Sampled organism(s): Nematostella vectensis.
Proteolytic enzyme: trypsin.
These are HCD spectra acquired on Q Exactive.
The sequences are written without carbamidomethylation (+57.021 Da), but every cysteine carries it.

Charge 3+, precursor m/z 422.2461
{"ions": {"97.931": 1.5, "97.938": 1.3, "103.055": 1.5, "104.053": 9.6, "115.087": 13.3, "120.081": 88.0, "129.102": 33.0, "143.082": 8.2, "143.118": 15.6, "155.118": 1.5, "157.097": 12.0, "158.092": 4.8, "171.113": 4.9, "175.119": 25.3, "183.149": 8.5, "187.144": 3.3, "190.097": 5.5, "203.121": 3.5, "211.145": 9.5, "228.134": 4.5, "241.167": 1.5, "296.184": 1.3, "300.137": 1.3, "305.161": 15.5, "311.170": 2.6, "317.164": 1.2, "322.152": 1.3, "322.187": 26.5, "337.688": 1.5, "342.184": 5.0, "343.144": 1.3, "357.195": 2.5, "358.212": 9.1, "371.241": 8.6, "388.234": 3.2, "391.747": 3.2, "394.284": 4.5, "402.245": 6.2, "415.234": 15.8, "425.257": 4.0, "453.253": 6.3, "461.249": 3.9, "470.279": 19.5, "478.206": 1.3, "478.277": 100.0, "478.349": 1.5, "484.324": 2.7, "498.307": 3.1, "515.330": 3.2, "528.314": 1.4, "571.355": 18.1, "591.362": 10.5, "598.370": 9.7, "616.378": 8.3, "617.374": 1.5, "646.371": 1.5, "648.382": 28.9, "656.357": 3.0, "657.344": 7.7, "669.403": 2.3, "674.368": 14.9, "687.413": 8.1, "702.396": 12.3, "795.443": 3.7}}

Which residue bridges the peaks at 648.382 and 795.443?
Gap 147.061: phenylalanine (F), residue mass 147.068.

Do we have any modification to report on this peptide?
The answer is no.

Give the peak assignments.
175.119,y1 +R
322.187,y2 +F
478.277,y4 +GV
591.362,y5 +L
296.184,y5(2+)
648.382,y6 +G
795.443,y7 +F
357.195,b3 +KMP
470.279,b4 +L
674.368,b6 +FG
337.688,b6(2+)
158.092,y1-NH3
305.161,y2-NH3
461.249,y4-NH3
453.253,b4-NH3
656.357,b6-H2O
657.344,b6-NH3
646.371,a6
129.102,int. GV-CO
143.118,int. GL-CO
157.097,int. GV
171.113,int. GL
183.149,int. PL-CO
211.145,int. PL
228.134,int. GLG
342.184,int. MPL
358.212,int. PLF
415.234,int. PLFG
528.314,int. PLFGL
104.053,immonium M
120.081,immonium F

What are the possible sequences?
1. KMPLFGLGVFR (very strong)

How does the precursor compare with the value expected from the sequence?
The theoretical m/z is 422.2460, which gives an error of +0.2 ppm.

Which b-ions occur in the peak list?
b3, b4 and b6.

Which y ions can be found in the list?
y1, y2, y4, y5, y6 and y7.

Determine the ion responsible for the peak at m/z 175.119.
Peak m/z 175.119 -> y1: the last residue (R), charge 1+.